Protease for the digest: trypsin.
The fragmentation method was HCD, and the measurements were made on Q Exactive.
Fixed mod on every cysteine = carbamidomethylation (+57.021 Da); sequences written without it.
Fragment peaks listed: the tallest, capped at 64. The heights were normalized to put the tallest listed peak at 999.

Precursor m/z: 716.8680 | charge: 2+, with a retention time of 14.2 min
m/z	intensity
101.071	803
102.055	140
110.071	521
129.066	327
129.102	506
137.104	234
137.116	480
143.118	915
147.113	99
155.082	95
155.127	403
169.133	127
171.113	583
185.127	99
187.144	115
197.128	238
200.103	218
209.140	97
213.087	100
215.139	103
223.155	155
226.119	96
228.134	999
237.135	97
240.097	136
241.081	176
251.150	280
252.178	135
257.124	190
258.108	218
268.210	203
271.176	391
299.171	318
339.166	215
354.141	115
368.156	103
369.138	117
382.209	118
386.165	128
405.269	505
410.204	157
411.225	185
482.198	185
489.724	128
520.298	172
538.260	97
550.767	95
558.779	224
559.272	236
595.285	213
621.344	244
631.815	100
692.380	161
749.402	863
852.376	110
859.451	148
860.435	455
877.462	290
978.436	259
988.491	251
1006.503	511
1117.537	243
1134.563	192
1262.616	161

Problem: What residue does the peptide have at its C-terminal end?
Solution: Lysine [K].

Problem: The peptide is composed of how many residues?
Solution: It contains 14 residues.

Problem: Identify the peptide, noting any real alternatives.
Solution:
- GLGAQEQGATDHIK[Label:13C(6)15N(2)] [very high]

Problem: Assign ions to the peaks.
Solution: 101.071 (imm. Q) | 102.055 (imm. E) | 110.071 (imm. H) | 129.066 (int GA) | 137.116 (y1-H2O) | 143.118 (a2) | 155.127 (y1) | 171.113 (b2) | 200.103 (int AQ) | 223.155 (int HI-CO) | 228.134 (b3) | 240.097 (int QE-H2O) | 251.150 (int HI) | 257.124 (int GAQ) | 258.108 (int QE) | 268.210 (y2) | 271.176 (a4) | 299.171 (b4) | 354.141 (int TDH) | 368.156 (int QEQ-H2O) | 386.165 (int QEQ) | 405.269 (y3) | 410.204 (b5-NH3) | 520.298 (y4) | 538.260 (b6-H2O) | 558.779 (y10-H2O 2+) | 559.272 (y10-NH3 2+) | 621.344 (y5) | 631.815 (y12 2+) | 692.380 (y6) | 749.402 (y7) | 859.451 (y8-H2O) | 860.435 (y8-NH3) | 877.462 (y8) | 988.491 (y9-H2O) | 1006.503 (y9) | 1117.537 (y10-NH3) | 1134.563 (y10) | 1262.616 (y12)

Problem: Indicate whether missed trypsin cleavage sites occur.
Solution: No missed cleavages.

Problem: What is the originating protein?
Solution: PIN2/TERF1-interacting telomerase inhibitor 1 (PINX1, Q96BK5), residues 44 to 57.

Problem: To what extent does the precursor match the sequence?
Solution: The calculated m/z equals 716.8672; accordingly, the error equals +1.2 ppm.

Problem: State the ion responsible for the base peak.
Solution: Assignment for m/z 228.134: b3, i.e. the first 3 residues (GLG), charge 1+.